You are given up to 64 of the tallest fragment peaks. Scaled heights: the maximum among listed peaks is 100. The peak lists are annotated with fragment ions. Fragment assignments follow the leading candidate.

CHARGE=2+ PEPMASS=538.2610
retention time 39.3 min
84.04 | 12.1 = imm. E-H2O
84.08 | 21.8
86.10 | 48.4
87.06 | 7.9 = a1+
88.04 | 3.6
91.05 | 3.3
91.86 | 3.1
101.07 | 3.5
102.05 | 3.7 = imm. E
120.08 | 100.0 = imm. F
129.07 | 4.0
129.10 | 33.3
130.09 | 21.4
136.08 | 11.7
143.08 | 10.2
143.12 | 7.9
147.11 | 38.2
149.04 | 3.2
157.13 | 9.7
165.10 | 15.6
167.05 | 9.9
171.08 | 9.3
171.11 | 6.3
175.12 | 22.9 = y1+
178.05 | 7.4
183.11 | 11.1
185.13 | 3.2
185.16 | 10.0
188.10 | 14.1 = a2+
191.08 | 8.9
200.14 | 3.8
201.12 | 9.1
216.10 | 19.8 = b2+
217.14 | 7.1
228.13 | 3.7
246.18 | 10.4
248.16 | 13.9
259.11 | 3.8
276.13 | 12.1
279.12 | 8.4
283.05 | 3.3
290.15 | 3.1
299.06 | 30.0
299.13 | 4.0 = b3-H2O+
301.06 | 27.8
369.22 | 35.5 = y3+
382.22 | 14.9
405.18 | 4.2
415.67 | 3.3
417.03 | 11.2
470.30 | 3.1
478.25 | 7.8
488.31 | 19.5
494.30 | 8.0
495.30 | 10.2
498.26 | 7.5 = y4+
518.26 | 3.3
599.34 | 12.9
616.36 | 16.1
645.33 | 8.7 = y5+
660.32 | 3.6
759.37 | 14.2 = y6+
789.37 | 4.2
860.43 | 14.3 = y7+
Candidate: NTTNFEPPR - very strong
Elemental formula: C46H70N14O16
Mass error: -1.8 ppm
Species: Saccharomyces cerevisiae
Neutral mass: 1074.507 Da
Residues whose order the peaks leave open: N1-T2

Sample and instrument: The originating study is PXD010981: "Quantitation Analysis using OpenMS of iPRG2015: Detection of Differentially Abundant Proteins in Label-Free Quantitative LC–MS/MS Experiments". Taxon: Saccharomyces cerevisiae. Digestion of the proteins employed trypsin. The mass spectrometer used was Q Exactive, with HCD as the fragmentation method.